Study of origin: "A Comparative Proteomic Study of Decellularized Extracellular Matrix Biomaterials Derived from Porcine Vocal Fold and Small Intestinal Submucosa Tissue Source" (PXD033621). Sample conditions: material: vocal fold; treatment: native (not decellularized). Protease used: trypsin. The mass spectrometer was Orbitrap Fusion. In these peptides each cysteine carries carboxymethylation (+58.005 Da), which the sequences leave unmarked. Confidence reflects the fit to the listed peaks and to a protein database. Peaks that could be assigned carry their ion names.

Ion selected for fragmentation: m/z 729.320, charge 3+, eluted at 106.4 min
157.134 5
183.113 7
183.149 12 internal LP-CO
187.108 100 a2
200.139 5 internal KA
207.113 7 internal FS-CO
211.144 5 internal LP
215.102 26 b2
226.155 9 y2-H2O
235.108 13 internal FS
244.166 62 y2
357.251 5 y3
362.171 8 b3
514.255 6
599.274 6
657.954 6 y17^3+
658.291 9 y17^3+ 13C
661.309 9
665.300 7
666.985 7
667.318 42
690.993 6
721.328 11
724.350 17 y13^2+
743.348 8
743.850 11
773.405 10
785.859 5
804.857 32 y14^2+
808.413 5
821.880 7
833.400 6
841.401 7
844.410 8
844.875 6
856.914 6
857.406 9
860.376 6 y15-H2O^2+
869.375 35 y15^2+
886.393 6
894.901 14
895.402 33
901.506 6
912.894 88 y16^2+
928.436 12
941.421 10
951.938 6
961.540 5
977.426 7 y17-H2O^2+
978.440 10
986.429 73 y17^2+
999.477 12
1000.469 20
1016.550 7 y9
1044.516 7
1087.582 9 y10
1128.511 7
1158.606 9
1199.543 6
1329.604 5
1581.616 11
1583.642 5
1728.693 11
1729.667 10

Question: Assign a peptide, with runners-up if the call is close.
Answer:
#1 DVFSECCQAADKAACLLPK - 99%
Likely also present: QVEQEKSEIQAALEEAEASLEHEEGK [z=4] - 599.27 [y5]; 841.40 [y7]; 928.44 [y8]; 999.48 [y9]; 1128.51 [y10]